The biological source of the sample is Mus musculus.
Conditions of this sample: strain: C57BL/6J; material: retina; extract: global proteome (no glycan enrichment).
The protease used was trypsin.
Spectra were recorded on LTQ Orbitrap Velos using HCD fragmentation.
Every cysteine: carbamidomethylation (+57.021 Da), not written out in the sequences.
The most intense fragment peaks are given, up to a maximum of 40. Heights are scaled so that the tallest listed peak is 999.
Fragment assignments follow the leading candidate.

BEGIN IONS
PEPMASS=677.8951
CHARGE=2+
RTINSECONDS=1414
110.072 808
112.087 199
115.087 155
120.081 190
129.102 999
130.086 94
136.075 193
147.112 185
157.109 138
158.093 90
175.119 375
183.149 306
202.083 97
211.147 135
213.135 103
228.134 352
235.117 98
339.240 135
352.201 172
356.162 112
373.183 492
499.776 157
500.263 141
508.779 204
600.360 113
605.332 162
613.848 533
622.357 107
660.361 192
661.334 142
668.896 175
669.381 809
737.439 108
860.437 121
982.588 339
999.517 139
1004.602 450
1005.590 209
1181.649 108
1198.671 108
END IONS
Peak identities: nothing assigned
Candidate: unidentified